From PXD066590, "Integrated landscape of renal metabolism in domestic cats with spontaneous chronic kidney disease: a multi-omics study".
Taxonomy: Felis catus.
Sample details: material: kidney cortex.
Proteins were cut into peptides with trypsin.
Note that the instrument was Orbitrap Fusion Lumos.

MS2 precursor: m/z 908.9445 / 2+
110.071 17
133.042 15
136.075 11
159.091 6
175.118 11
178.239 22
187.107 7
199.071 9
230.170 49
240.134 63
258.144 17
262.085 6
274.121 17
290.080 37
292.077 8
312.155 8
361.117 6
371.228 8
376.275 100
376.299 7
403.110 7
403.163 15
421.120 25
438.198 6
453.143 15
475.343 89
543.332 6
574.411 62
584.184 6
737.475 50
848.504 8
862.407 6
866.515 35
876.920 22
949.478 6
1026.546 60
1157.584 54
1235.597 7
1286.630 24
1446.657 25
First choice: ASVLC[+57.0215]EMC[+57.0215]EYVVK[+229.1629], probability 99%
PTMs: carbamidomethylation on C5, carbamidomethylation on C8 and a TMT 6/10/11-plex tag on K13
Chemical formula: C75[13C]4H130N17[15N]O24S3
Calculated mass: 1815.8772 Da
Precursor mass error: -1.5 ppm
Taxon: Felis catus
Measured neutral mass: 1815.874 Da
Stretches of unproven order: A1-V3
Fragment matches:
110.071 17 ?
133.042 15 imm. C(cam)
136.075 11 imm. Y
159.091 6 ?
175.118 11 ?
178.239 22 ?
187.107 7 SV internal
199.071 9 ?
230.170 49 cleaved tag
240.134 63 b3-H2O
258.144 17 b3
262.085 6 C[+57.0215]E-CO internal
274.121 17 LC[+57.0215] internal
290.080 37 C[+57.0215]E internal
292.077 8 MC[+57.0215] internal
312.155 8 ?
361.117 6 ?
371.228 8 b4
376.275 100 y1
376.299 7 ?
403.110 7 C[+57.0215]EM-H2O internal
403.163 15 LC[+57.0215]E internal
421.120 25 C[+57.0215]EM internal
438.198 6 ?
453.143 15 C[+57.0215]EY internal
475.343 89 y2
543.332 6 ?
574.411 62 y3
584.184 6 MC[+57.0215]EY internal
737.475 50 y4
848.504 8 y5-H2O
862.407 6 ?
866.515 35 y5
876.920 22 ?
949.478 6 ?
1026.546 60 y6
1157.584 54 y7
1235.597 7 ?
1286.630 24 y8
1446.657 25 y9